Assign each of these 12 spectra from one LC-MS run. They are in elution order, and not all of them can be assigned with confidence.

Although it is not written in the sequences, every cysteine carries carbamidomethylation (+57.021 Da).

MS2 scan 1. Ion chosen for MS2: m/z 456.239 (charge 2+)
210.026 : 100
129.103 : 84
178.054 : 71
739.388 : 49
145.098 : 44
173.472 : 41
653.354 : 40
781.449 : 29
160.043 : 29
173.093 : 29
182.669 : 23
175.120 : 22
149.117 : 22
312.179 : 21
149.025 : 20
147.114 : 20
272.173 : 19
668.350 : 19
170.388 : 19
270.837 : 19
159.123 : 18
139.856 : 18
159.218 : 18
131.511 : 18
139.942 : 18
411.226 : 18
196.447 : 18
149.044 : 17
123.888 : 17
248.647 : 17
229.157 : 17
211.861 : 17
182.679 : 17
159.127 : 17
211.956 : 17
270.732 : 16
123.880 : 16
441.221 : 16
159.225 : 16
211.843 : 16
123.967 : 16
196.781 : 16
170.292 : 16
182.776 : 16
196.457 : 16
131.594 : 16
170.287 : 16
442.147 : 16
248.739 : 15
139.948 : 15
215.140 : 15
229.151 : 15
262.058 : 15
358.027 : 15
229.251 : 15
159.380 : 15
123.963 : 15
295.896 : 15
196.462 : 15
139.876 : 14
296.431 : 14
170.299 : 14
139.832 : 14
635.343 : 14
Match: TAANIEHR
Certainty: medium
Explained peaks: {"a2": 145.098, "b2": 173.093, "y1": 175.120, "y2": 312.179, "y3": 441.221, "y5": 668.350, "y6": 739.388}

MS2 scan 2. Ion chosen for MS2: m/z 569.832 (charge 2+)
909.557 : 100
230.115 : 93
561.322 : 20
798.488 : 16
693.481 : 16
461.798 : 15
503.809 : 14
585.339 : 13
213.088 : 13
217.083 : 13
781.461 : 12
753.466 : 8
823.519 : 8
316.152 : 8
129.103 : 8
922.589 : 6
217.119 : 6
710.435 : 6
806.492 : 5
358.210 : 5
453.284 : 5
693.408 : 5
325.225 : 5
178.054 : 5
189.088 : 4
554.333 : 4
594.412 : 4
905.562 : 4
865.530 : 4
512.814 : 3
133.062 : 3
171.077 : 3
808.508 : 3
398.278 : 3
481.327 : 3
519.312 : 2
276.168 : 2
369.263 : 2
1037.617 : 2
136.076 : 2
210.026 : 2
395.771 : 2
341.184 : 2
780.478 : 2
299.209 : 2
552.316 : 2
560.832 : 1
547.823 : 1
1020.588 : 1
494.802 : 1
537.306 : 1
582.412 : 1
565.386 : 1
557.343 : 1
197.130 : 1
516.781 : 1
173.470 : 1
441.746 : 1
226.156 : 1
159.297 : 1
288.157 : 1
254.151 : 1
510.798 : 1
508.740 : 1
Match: TDVIRPVKPN
Certainty: high
Stretches of unproven order: P6-V7
Explained peaks: {"y1": 133.062, "a2": 189.088, "int. PV": 197.130, "y2-NH3": 213.088, "b2": 217.083, "int. KP": 226.156, "y2": 230.115, "a3": 288.157, "b3": 316.152, "int. PVK": 325.225, "y3-NH3": 341.184, "y3": 358.210, "int. VIR": 369.263, "y8-NH3²⁺": 453.284, "y8²⁺": 461.798, "int. RPVK": 481.327, "b9-H2O²⁺": 494.802, "b9²⁺": 503.809, "y9-NH3²⁺": 510.798, "y9²⁺": 519.312, "y5-NH3": 537.306, "y5": 554.333, "a5": 557.343, "precursor-H2O²⁺": 560.832, "precursor-NH3²⁺": 561.322, "b5": 585.339, "y6-NH3": 693.408, "y6": 710.435, "a7": 753.466, "b7": 781.461, "y7-NH3": 806.492, "y7": 823.519, "y8-NH3": 905.562, "b8": 909.557, "y8": 922.589, "y9-NH3": 1020.588, "y9": 1037.617}

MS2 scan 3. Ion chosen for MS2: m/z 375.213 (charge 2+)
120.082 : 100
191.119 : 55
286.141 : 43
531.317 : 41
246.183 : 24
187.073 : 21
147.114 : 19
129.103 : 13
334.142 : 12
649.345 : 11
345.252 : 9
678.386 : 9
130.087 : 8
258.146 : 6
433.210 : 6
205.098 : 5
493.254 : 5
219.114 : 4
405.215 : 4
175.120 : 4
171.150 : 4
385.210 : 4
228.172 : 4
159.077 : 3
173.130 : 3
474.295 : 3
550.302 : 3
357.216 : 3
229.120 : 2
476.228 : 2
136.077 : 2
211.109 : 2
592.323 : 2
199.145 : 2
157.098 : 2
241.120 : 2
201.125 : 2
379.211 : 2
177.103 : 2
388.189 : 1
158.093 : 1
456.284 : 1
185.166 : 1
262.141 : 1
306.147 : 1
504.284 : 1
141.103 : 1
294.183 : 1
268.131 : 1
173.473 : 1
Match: AFGEVVK
Certainty: high
Stretches of unproven order: none
Explained peaks: {"Imm-F": 120.082, "y1-H2O": 129.103, "y1-NH3": 130.087, "y1": 147.114, "int. GE-CO": 159.077, "int. VV-CO": 171.150, "int. FG-CO": 177.103, "int. GE": 187.073, "a2": 191.119, "int. VV": 199.145, "int. EV-CO": 201.125, "int. FG": 205.098, "int. EV-H2O": 211.109, "b2": 219.114, "y2-H2O": 228.172, "int. EV": 229.120, "y2": 246.183, "int. GEV-H2O": 268.131, "int. GEV": 286.141, "int. FGE": 334.142, "y3": 345.252, "int. GEVV": 385.210, "int. FGEV": 433.210, "y4-H2O": 456.284, "y4": 474.295, "y5": 531.317, "y6": 678.386}

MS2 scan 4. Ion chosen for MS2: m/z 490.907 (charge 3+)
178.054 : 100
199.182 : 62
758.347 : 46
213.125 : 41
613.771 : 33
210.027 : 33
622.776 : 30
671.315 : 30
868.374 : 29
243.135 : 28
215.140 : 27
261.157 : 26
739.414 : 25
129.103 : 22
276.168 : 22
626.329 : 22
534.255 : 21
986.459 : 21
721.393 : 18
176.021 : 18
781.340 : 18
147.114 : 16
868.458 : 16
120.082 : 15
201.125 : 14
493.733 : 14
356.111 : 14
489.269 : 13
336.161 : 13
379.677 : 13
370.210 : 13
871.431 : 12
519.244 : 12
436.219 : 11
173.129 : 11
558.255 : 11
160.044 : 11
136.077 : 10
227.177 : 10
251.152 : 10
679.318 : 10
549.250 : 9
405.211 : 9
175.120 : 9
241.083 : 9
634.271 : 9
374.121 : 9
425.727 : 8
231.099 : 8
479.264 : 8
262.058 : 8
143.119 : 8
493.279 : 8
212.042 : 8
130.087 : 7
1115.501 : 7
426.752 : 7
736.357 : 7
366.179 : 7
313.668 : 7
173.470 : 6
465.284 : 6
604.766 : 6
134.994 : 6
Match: LIEEDLSHEETR
Certainty: high
Stretches of unproven order: none
Explained peaks: {"y1": 175.120, "a2": 199.182, "b2": 227.177, "y2": 276.168, "y5²⁺": 336.161, "int. EED-H2O": 356.111, "int. EED": 374.121, "y6²⁺": 379.677, "y3": 405.211, "y7²⁺": 436.219, "y8²⁺": 493.733, "y4": 534.255, "y9-H2O²⁺": 549.250, "y9²⁺": 558.255, "y10-H2O²⁺": 613.771, "y10²⁺": 622.776, "y5": 671.315, "y11²⁺": 679.318, "y6": 758.347, "y7": 871.431, "y8": 986.459, "y9": 1115.501}

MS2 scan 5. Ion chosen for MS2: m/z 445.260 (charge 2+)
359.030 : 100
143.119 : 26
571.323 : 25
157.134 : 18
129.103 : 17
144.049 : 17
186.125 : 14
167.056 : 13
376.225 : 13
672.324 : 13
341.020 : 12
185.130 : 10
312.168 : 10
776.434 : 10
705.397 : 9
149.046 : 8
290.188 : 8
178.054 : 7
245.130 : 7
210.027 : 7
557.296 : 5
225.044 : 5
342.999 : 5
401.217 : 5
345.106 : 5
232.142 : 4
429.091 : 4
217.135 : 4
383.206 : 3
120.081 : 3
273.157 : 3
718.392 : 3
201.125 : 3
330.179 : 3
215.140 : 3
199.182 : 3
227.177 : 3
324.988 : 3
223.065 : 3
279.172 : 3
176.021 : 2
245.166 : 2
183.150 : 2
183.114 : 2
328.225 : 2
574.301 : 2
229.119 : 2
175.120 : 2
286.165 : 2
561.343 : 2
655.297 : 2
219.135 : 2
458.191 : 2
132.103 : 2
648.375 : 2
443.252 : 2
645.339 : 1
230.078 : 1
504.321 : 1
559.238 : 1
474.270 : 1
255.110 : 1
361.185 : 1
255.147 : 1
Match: IAGSGKPFL
Certainty: high
Stretches of unproven order: none
Explained peaks: {"Imm-F": 120.081, "y1": 132.103, "a2": 157.134, "b2": 185.130, "y2": 279.172, "y3": 376.225, "y4": 504.321, "y5": 561.343, "y6": 648.375, "y7": 705.397, "y8": 776.434}

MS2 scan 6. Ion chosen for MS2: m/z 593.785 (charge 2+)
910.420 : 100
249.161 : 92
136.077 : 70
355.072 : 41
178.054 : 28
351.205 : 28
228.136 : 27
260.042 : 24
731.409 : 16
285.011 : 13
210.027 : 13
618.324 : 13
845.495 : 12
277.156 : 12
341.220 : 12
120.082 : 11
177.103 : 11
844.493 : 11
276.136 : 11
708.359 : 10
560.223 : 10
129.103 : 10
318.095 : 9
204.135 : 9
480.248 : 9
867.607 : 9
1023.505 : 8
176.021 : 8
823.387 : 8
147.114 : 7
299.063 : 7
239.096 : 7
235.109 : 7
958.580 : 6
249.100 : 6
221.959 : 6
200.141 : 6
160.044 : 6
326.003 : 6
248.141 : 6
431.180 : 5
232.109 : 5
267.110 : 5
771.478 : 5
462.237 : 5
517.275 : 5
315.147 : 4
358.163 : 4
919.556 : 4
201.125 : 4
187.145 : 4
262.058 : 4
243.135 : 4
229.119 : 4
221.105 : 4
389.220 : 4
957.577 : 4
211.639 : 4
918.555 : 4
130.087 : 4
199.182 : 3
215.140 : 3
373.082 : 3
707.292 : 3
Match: YISDDLEFGK
Certainty: high
Stretches of unproven order: D5-L6
Explained peaks: {"Imm-F": 120.082, "y1-H2O": 129.103, "y1-NH3": 130.087, "Imm-Y": 136.077, "y1": 147.114, "int. IS": 201.125, "y2": 204.135, "int. LE-CO": 215.140, "int. DL": 229.119, "int. LE": 243.135, "a2": 249.161, "b2": 277.156, "int. SDD": 318.095, "y3": 351.205, "int. DLE": 358.163, "int. ISDD": 431.180, "y4-H2O": 462.237, "y4": 480.248, "y6": 708.359, "y7": 823.387, "y8": 910.420, "y9": 1023.505}

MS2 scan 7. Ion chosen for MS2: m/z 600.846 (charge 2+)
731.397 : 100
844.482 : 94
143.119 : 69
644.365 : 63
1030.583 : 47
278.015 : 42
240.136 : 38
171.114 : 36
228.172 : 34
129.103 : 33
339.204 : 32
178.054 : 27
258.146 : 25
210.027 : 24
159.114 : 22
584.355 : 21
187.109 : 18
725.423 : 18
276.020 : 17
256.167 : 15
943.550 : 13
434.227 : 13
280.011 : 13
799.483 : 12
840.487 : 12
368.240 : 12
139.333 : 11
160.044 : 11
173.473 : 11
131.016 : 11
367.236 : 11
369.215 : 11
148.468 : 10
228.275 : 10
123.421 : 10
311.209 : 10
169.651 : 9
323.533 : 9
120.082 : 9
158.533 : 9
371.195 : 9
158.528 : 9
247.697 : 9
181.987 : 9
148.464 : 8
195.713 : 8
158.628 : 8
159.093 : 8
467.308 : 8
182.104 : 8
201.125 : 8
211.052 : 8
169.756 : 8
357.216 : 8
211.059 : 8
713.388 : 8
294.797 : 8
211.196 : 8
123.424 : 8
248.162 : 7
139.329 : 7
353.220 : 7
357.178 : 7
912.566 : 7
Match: GISVISPLGETK
Certainty: high
Stretches of unproven order: G1-I2, P7-L8, G9-E10, T11-K12
Explained peaks: {"y1-H2O": 129.103, "a2": 143.119, "int. SV-CO": 159.114, "b2": 171.114, "int. SV": 187.109, "int. IS": 201.125, "b3-H2O": 240.136, "y2": 248.162, "b3": 258.146, "b4-H2O": 339.204, "b4": 357.216, "y4": 434.227, "y6": 644.365, "y7-H2O": 713.388, "y7": 731.397, "y8": 844.482, "y9": 943.550, "y10": 1030.583}

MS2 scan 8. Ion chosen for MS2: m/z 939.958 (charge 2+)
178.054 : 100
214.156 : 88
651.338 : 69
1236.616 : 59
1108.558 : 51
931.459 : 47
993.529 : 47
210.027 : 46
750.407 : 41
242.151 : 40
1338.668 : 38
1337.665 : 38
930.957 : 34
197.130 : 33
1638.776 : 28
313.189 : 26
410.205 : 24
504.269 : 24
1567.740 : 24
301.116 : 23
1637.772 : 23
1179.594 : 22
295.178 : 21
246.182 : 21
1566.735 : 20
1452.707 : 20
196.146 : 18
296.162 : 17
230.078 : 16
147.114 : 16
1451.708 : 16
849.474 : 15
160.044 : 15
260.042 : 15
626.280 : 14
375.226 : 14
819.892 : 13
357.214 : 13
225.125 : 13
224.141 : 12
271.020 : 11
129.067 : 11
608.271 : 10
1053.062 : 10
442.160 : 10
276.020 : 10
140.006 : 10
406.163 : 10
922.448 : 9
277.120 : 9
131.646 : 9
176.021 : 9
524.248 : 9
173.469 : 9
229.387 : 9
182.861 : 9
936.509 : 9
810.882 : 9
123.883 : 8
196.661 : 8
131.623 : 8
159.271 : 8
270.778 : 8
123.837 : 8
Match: QIAN(+0.98)NTGADGSVVFEEVK
Certainty: low
Close rivals: QIANN(+0.98)TGADGSVVFEEVK (low)
Positional isomers that this scan does not fully resolve.
Explained peaks under the best match: {"int. GA": 129.067, "y1": 147.114, "a2": 214.156, "b2-H2O": 224.141, "b2-NH3": 225.125, "int. N(+0.98)N": 230.078, "b2": 242.151, "y2": 246.182, "int. FE": 277.120, "b3-H2O": 295.178, "b3-NH3": 296.162, "int. AN(+0.98)N": 301.116, "b3": 313.189, "y3-H2O": 357.214, "y3": 375.226, "int. FEE": 406.163, "b4-H2O": 410.205, "y4": 504.269, "b5-H2O": 524.248, "b6-NH3": 626.280, "y5": 651.338, "y6": 750.407, "y16-NH3²⁺": 810.882, "y7": 849.474, "precursor-H2O²⁺": 930.957, "precursor-H2O²⁺ iso1": 931.459, "y8": 936.509, "y9": 993.529, "y10": 1108.558, "y11": 1179.594, "y12": 1236.616, "y13": 1337.665, "y13 iso1": 1338.668, "y14": 1451.708, "y14 iso1": 1452.707, "y15": 1566.735, "y15 iso1": 1567.740, "y16": 1637.772, "y16 iso1": 1638.776}

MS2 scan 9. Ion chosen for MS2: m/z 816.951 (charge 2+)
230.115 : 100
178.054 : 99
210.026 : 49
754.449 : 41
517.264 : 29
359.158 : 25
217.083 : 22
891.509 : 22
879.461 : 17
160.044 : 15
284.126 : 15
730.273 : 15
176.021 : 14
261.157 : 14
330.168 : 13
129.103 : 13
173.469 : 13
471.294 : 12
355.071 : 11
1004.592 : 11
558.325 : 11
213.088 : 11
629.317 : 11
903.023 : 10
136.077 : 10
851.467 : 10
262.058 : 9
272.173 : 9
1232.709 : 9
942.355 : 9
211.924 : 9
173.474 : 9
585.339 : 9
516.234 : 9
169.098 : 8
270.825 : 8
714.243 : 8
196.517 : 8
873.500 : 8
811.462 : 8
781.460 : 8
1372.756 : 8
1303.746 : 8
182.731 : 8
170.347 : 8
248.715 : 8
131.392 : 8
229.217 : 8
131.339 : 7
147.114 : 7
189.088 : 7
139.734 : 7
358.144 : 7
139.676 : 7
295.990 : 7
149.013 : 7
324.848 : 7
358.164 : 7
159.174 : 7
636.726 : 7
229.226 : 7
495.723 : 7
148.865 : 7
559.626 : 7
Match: SELADLLHPVSPINK
Certainty: high
Stretches of unproven order: S1-E2, P9-V10, P12-I13
Explained peaks: {"y1-H2O": 129.103, "y1": 147.114, "a2": 189.088, "b2": 217.083, "y2": 261.157, "b3": 330.168, "y4": 471.294, "b5": 516.234, "y5": 558.325, "b6": 629.317, "y7": 754.449, "a8": 851.467, "y8-H2O": 873.500, "b8": 879.461, "y8": 891.509, "y9": 1004.592, "y11": 1232.709, "y12": 1303.746, "b13": 1372.756}

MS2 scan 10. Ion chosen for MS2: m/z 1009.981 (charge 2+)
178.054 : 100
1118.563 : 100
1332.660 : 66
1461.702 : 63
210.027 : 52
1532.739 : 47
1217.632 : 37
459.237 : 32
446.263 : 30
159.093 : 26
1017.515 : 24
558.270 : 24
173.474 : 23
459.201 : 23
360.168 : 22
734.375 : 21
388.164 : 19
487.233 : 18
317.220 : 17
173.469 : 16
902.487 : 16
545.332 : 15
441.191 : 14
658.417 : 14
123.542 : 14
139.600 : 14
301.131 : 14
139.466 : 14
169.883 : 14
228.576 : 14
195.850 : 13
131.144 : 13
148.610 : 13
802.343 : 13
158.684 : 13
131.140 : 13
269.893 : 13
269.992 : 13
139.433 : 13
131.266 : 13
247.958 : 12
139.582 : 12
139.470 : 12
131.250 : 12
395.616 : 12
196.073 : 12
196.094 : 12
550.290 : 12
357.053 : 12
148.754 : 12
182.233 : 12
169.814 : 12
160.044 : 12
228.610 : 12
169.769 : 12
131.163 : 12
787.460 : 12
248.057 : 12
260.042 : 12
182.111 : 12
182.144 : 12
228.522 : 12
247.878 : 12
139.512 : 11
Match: VSGGWAEDVTDDELVEGIK
Certainty: high
Stretches of unproven order: V1-W5, G17-K19
Explained peaks: {"Imm-W": 159.093, "int. GGW": 301.131, "y3": 317.220, "int. SGGW": 388.164, "y4": 446.263, "a5": 459.237, "b5": 487.233, "y5": 545.332, "b6": 558.270, "y6": 658.417, "y7": 787.460, "b8": 802.343, "y8": 902.487, "y9": 1017.515, "y10": 1118.563, "y11": 1217.632, "y12": 1332.660, "y13": 1461.702, "y14": 1532.739}

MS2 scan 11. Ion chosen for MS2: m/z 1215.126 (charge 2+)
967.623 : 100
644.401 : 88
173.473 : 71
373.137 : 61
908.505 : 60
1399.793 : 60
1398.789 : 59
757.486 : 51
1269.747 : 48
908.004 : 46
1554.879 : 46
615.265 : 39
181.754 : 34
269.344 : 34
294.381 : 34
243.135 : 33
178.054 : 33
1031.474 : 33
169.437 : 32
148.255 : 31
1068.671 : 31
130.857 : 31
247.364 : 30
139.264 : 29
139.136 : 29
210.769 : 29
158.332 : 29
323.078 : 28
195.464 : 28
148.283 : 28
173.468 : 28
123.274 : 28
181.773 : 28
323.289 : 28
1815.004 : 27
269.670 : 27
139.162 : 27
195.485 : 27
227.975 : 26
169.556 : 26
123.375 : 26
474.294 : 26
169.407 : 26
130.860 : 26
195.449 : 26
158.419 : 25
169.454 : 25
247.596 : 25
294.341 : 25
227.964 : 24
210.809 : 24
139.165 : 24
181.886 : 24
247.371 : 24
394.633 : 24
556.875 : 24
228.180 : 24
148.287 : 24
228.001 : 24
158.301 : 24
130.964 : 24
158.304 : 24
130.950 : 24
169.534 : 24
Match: LEAGEDPYGVESNTPIIGLDLVK
Certainty: fairly high
Stretches of unproven order: L1-E2, A3-D6, P7-Y8, G9-V10, S12-N13, P15-I16, G18-L19, D20-K23
Explained peaks: {"b2": 243.135, "int. AGED": 373.137, "y4": 474.294, "b6": 615.265, "y6": 644.401, "y7": 757.486, "y17²⁺": 908.004, "y17²⁺ iso1": 908.505, "y9": 967.623, "b10": 1031.474, "y10": 1068.671, "y12": 1269.747, "y13": 1398.789, "y13 iso1": 1399.793, "y15": 1554.879, "y17": 1815.004}

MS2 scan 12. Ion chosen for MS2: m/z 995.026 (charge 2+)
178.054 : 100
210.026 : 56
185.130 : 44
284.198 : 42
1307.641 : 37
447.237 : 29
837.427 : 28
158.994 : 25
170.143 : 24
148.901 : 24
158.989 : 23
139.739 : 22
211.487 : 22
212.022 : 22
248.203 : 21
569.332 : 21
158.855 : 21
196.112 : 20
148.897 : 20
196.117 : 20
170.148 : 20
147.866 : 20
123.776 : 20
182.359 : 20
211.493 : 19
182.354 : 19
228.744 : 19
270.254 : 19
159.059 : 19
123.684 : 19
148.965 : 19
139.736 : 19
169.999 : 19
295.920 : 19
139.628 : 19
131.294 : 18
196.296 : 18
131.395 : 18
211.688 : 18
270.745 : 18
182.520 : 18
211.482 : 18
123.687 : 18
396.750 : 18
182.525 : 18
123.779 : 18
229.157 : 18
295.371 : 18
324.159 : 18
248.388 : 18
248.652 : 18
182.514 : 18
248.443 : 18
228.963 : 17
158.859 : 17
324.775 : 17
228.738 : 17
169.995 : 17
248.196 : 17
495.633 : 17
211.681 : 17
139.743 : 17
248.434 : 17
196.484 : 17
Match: IAVLGDIGNGEIYNLGWGK
Certainty: fairly high
Stretches of unproven order: I1-A2, L4-D6, G8-I12, Y13-L15, G16-K19
Explained peaks: {"b2": 185.130, "b3": 284.198, "y4": 447.237, "b6": 569.332, "y7": 837.427, "y12": 1307.641}

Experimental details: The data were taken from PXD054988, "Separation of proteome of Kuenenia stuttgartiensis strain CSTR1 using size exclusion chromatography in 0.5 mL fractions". The sample comes from Candidatus Kuenenia stuttgartensis. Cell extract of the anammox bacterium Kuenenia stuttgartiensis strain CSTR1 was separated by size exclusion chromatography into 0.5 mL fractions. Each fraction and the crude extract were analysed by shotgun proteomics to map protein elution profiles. Conditions of this sample: run type: fraction series; strain: CSTR1; material: cell extract; extract: size exclusion fraction F17 (0.5 mL); fraction: F17. Digestion protease: trypsin. Precursors were fragmented using HCD; instrument: Orbitrap Fusion.